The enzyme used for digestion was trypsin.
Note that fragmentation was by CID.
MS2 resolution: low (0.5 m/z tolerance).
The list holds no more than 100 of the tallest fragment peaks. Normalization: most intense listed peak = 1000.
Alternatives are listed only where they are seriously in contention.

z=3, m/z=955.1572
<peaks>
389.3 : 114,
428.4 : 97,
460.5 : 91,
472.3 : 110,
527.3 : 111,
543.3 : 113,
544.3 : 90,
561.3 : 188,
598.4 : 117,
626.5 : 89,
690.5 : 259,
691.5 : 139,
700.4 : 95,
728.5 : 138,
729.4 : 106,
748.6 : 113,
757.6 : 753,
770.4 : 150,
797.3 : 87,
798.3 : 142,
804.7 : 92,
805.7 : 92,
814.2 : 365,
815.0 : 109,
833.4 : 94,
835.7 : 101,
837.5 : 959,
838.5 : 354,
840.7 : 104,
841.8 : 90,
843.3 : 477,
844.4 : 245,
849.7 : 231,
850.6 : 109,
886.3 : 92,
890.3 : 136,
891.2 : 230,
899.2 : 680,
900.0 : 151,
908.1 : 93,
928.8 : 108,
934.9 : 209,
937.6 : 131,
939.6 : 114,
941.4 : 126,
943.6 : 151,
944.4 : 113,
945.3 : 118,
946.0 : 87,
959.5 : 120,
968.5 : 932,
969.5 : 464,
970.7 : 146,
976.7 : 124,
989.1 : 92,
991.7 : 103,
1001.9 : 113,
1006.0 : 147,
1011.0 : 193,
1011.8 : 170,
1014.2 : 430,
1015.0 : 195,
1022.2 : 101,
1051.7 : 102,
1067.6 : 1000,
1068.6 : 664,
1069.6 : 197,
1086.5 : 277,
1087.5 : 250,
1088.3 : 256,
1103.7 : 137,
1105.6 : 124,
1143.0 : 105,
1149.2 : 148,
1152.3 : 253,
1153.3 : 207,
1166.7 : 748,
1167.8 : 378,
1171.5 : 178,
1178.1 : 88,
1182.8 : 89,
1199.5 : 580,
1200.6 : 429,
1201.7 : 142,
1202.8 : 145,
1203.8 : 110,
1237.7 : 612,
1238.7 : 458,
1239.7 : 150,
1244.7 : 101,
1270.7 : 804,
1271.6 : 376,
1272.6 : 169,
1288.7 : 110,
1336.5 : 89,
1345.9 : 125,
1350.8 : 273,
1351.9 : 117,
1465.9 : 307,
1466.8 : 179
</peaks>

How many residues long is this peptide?
Length: 26 residues.

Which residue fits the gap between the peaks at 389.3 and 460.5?
The match is alanine (A): gap 71.2, residue mass 71.0.

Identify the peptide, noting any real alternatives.
SRVEANADDQIAKDLAVVMFETATLR (0.99)

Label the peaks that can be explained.
1067.6 y9, 837.5 y7, 968.5 y8, 1270.7 b12, 757.6 b14^2, 1166.7 y10, 899.2 b17^2, 1237.7 y11, 1199.5 b11, 969.5 y8+i, 1238.7 y11+i, 1014.2 b19^2, 1200.6 b11+i, 1167.8 y10+i, 1271.6 b12+i, 814.2 b15^2, 838.5 y7+i, 1465.9 y13, 1086.5 b10, 1350.8 y12, 690.5 y6, 1152.3 b21^2 or y21-18^2, 849.7 b16^2, 1011.0 y18^2, 561.3 y5, 1466.8 y13+i, 1202.8 b22^2, 691.5 y6+i, 941.4 b9-17, 1351.9 y12+i, 389.3 y3, 543.3 b5, 472.3 b4, 1288.7 b24^2, 460.5 y4